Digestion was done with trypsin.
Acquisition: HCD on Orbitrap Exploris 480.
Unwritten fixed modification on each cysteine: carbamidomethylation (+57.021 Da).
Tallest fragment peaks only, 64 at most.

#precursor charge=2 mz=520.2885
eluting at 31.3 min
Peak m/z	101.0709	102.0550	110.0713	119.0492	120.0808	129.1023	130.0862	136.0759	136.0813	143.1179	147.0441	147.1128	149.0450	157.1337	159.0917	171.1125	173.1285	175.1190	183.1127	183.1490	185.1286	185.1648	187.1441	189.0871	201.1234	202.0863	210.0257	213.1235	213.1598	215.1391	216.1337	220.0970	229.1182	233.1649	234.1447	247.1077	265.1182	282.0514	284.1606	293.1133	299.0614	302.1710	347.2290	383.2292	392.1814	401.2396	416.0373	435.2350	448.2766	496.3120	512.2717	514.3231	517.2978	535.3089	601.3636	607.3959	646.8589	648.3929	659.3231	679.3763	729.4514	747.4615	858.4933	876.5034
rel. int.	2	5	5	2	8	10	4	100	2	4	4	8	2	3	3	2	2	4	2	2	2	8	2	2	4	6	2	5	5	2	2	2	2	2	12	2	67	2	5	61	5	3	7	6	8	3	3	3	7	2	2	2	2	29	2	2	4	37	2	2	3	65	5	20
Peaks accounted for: y1 (147.11), y2 (234.14), y3 (347.23), y4 (448.28), y5 (535.31), y6 (648.39), y7 (747.46), y8 (876.50), b2 (293.11), b3 (392.18), y1-18 (129.10), y1-17 (130.09), y2-18 (216.13), y5-18 (517.30), y7-18 (729.45), y8-18 (858.49), a2 (265.12), int. IS-28 (173.13), int. IS-18 (183.11), int. VI-28 (185.16), int. TL-28 (187.14), int. ST (189.09), int. IS (201.12), int. VI (213.16), int. TL (215.14), int. EV (229.12), int. IST-18 (284.16), int. IST (302.17), int. VIST (401.24), imm E (102.06), imm Y (136.08)
ID: YEVISTLSK (almost certain)
Chemical formula: C47H78N10O16 | Bond coverage: 8 of 8 | Precursor neutral mass: 1038.562 Da